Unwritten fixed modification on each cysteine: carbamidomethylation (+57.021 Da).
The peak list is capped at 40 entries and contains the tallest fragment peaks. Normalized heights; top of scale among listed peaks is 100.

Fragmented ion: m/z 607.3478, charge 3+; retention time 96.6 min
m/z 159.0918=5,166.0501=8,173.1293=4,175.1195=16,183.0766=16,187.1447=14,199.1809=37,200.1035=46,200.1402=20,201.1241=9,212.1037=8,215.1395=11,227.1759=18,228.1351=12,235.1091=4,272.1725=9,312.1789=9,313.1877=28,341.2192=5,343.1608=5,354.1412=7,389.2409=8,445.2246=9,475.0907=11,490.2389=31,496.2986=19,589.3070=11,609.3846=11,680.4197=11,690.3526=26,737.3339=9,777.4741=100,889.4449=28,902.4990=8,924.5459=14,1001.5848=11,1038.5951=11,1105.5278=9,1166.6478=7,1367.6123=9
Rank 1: AQLLVEQNFPAIAIHR
Probability correct: 99%
Theoretical neutral mass: 1819.0105 Da; Mass error: +6.1 ppm; Explained intensity: 56%; Bonds covered: 11 of 15; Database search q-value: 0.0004; Termini: one end was not made by the enzyme
Explained peaks:
y1	175.1195
b2-NH3	183.0766
internal-LL-CO	199.1809
b2	200.1035
internal-LL	227.1759
y2	312.1789
b3	313.1877
y7^2	389.2409
y4	496.2986
y5	609.3846
y6	680.4197
y7	777.4741
y8	924.5459
y9	1038.5951
y10	1166.6478

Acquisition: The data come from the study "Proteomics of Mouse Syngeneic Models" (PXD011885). The sample analysed here came from Mus musculus. Experimental condition: strain: A20; tumor type: B cell lymphoma; extract: membrane-enriched fraction. Protein cleavage by trypsin. Instrument: Q Exactive, HCD.